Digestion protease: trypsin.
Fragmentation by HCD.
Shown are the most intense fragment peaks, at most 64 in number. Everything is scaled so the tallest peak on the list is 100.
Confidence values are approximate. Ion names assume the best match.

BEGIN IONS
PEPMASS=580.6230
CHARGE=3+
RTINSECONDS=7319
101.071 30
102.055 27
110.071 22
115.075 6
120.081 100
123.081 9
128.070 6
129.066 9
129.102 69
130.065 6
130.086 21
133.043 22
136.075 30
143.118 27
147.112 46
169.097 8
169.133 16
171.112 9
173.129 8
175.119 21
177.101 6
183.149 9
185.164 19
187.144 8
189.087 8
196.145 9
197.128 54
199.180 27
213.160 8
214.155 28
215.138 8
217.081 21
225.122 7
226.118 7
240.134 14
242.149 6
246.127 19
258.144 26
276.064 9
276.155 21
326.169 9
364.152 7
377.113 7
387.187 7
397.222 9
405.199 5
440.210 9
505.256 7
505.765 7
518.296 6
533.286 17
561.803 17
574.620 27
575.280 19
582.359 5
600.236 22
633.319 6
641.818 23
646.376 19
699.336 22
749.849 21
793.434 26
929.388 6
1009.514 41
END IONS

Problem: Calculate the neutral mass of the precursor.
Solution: 1738.847 Da, where the mass equals 3 times (m/z − 1.00728).

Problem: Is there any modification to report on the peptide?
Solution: Yes, the following: carbamidomethylation on C5.

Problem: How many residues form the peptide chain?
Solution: The peptide has 14 residues.

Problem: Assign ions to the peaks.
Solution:
ion	m/z
y1 +K	147.112
y2 +E	276.155
y3 +E	405.199
y4 +K	533.286
y5 +L	646.376
y6 +F	793.434
y6++	397.222
y8 +SE	1009.514
y8++	505.256
y9++ +I	561.803
y10++ +C[+57.0215]	641.818
y11++ +D	699.336
y12++ +T	749.849
b2 +QL	242.149
y1-H2O	129.102
y1-NH3	130.086
y2-H2O	258.144
y2-NH3++	130.065
y3-H2O	387.187
y10-NH3++	633.319
b2-NH3	225.122
b3-NH3	326.169
b4-H2O	440.210
b5-H2O	600.236
b8-H2O	929.388
a1	101.071
a2	214.155
parent-H2O+++	574.620
LT-CO internal	187.144
TD-CO internal	189.087
LT-H2O internal	197.128
LT internal	215.138
TD internal	217.081
DC[+57.0215] internal	276.064
TDC[+57.0215] internal	377.113
EFLK internal	518.296
Imm-E	102.055
Imm-F	120.081
Imm-C(cam)	133.043

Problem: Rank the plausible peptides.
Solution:
- QLTDC[+57.0215]ISEFLKEEK (very strong, 99%)

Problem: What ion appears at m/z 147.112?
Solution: The annotation at m/z 147.112 is y1, which stands for the last residue (K), charge 1+.

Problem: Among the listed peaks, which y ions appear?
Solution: y1, y2, y3, y4, y5, y6, y8, y9, y10, y11 and y12.

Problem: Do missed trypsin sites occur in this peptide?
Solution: 1 missed, following K11.